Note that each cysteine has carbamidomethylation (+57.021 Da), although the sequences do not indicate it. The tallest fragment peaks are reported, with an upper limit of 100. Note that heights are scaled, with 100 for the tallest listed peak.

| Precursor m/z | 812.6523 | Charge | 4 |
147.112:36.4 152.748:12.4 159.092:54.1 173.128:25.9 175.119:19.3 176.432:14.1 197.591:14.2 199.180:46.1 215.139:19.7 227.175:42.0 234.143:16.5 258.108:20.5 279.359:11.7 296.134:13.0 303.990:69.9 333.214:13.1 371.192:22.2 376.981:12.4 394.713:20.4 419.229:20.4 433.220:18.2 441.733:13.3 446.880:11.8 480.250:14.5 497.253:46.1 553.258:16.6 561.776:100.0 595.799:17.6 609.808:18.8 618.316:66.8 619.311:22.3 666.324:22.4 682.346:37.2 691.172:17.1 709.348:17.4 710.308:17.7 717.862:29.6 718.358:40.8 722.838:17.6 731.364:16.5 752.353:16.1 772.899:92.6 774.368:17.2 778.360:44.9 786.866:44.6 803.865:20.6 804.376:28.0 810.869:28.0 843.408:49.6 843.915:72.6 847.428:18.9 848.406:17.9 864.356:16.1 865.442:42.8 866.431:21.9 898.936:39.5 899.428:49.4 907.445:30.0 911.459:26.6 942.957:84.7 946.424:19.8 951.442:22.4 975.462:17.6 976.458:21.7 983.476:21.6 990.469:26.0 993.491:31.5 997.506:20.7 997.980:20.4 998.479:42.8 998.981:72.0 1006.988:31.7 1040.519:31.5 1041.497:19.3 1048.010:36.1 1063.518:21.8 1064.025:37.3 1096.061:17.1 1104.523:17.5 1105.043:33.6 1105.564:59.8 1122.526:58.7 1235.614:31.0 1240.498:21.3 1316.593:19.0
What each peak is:
ion	m/z
y1 +K	147.11
y2 +S	234.14
y3 +V	333.21
y6 +DM(+15.99)D	710.31
y8 +QI	951.44
y12++	722.84
y13++ +Q	786.87
y14++ +I	843.41
y15++ +Q	907.45
y16++ +A	942.96
y17++ +Q	1006.99
y18++ +L	1063.52
y18+++	709.35
y26+++	1040.52
b6	752.35
b7 +I	865.44
b7++	433.22
b8 +Q	993.49
b8++	497.25
b9 +E	1122.53
b9++	561.78
b10 +L	1235.61
b10++	618.32
b11++ +Q	682.35
b12++ +A	717.86
y13-NH3++	778.36
y15-NH3++	898.94
y17-H2O++	997.98
y17-NH3++	998.48
b7-H2O	847.43
b7-NH3	848.41
b8-NH3	976.46
b9-H2O	1104.52
b9-NH3++	553.26
b10-NH3++	609.81
b13-H2O++	772.90
internal-QE	258.11
internal-EIQ	371.19
b12++ M+1	718.36
y14++ M+1	843.92
y17-NH3++ M+1	998.98
y18++ M+1	1064.03
Match: KLHDEEIQELQAQIQEQHVQIDM(+15.99)DVSK
Match probability: 0.99
Elemental formula: C137H223N39O50S
Calculated monoisotopic mass: 3246.5827 Da
Intensity explained: 59%
Cleavages seen: 16 of 26
Protein's organism: Bos taurus
Precursor neutral mass: 3246.580 Da
Order not fixed by the main ion series: L2-E6, E16-V19, Q20-I21, D22-D24

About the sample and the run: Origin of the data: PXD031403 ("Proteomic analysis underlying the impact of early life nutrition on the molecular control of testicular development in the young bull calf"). The sample originates from Bos taurus. The sample: material: testes parenchyma. The protease used was trypsin. Fragmentation: HCD; instrument: Q Exactive.